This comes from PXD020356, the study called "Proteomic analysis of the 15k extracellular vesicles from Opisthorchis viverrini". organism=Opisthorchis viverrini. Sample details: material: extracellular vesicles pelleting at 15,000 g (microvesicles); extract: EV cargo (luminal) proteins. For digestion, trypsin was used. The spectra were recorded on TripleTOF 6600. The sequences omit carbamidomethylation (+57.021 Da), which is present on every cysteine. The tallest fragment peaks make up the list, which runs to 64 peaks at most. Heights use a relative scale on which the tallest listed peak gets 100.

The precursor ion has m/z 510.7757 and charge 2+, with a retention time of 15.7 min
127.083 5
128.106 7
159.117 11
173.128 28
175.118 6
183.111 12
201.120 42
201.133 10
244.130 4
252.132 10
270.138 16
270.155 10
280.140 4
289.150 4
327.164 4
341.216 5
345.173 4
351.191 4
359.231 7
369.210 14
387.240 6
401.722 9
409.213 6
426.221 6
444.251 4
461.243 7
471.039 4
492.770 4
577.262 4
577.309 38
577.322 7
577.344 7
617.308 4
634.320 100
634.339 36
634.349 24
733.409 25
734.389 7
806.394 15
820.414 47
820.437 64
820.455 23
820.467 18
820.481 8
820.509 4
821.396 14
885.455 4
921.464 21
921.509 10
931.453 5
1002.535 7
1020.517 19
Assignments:
* 175.118 = y1 +R
* 409.213 = y3 +YA
* 577.309 = y5 +PA
* 634.339 = y6 +G
* 733.409 = y7 +V
* 820.437 = y8 +S
* 921.464 = y9 +T
* 461.243 = y9++
* 201.120 = b2 +VT
* 444.251 = b5 +SVG
* 617.308 = y6-NH3
* 183.111 = b2-H2O
* 369.210 = b4-H2O
* 173.128 = a2
* 244.130 = internal SVG
Best hit: VTSVGPAYAR
Probability correct: 0.99
Modifications: none; Chemical formula: C45H73N13O14; Calculated mass: 1019.5400 Da; Precursor mass error: -3.1 ppm; Share of listed intensity explained: 41%; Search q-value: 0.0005; Species: Opisthorchis viverrini; Measured neutral mass: 1019.537 Da; Residues whose order the peaks leave open: P6-A7, Y8-A9